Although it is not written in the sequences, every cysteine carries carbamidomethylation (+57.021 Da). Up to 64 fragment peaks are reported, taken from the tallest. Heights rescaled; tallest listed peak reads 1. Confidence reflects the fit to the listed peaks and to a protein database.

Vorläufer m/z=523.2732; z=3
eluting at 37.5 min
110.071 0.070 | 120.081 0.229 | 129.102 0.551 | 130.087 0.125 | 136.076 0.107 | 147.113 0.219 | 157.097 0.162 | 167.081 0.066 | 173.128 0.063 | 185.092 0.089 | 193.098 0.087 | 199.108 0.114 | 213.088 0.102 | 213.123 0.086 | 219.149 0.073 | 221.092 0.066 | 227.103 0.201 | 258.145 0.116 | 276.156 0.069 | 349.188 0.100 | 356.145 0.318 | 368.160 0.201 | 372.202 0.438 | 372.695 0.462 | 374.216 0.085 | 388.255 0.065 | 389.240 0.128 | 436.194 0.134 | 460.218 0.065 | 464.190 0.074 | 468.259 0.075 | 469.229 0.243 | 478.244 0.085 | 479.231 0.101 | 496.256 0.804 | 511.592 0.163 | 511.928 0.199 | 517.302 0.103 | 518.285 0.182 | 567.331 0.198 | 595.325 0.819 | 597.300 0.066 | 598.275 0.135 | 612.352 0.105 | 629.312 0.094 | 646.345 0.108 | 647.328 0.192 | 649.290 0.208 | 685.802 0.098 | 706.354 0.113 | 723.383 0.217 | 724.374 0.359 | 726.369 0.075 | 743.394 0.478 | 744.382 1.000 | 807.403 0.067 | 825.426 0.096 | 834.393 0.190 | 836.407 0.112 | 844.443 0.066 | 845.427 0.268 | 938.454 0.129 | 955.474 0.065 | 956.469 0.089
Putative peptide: KGYFVQTPEELQ(+0.98)K
ID confidence: 99%
PTMs: deamidation on Q12
Calculated monoisotopic mass: 1566.7930 Da
Matched intensity: 66%
Source protein: 2-hydroxyacyl-CoA lyase 1 (HACL1, Q9UJ83)
Protein positions: 528-540
Neutral mass: 1566.798 Da
Residues whose order the peaks leave open: K1-Y3
Labelled peaks: 744.382 is y6; 595.325 is b5; 496.256 is b4; 129.102 is y1-H2O; 372.695 is y6²⁺; 356.145 is internal PEE; 845.427 is y7; 469.229 is internal PEEL; 120.081 is imm. F; 147.113 is y1; 723.383 is b6; 227.103 is internal PE; 368.160 is internal GYF; 567.331 is a5; 647.328 is y5; 518.285 is y4; 598.275 is internal PEELQ(+0.98); 389.240 is y3; 130.087 is y1-NH3; 258.145 is y2-H2O; 199.108 is internal TP; 706.354 is b6-NH3; 136.076 is imm. Y; 479.231 is b4-NH3; 349.188 is b3; 629.312 is y5-H2O; 956.469 is y8-NH3; 193.098 is internal GY-CO; 478.244 is b4-H2O; 468.259 is a4; 726.369 is y6-H2O; 276.156 is y2; 807.403 is b7-NH3; 221.092 is internal GY; 955.474 is y8-H2O

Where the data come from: The material is from Homo sapiens. Frag. method: HCD.